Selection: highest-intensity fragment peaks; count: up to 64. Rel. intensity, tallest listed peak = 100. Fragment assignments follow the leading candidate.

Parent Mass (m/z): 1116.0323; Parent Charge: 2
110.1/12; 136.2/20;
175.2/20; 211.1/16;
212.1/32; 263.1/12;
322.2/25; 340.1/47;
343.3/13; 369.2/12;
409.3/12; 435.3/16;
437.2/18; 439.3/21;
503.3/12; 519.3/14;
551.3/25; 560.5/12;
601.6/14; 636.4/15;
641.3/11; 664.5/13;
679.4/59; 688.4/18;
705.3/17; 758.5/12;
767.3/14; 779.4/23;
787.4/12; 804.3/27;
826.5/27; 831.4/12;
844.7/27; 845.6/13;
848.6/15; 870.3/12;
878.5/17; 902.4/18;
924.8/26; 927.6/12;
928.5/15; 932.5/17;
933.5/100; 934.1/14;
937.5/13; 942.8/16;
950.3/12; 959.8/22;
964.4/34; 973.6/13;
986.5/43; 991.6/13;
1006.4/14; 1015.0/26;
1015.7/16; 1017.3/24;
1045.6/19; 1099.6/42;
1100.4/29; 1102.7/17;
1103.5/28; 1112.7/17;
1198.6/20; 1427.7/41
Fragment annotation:
immonium Y: 136.2
y1: 175.2
y2: 322.2
y3: 435.3
y5: 679.4
b6-NH3: 688.4
b6: 705.3
b7-NH3: 787.4
b7: 804.3
y6: 826.5
y15^2: 933.5
y7: 986.5
y16^2: 1015.0
y8: 1099.6
y9: 1198.6
y11: 1427.7
Best match: SDYPNQVNN[+0.9840]VLC[+57.0215]FPFIFR (likely) or SDYPNQVN[+0.9840]NVLC[+57.0215]FPFIFR (long shot)
The doubt is over which residue is modified.

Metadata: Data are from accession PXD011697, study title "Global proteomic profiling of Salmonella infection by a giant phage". The material is from Salmonella phage SPN3US. Experimental condition: material: cells; medium: M9CA medium with glucose. Proteins were subjected to digestion with trypsin. MS used: Orbitrap Fusion Lumos. Fragments were measured at unit resolution, so match them within 0.5 m/z.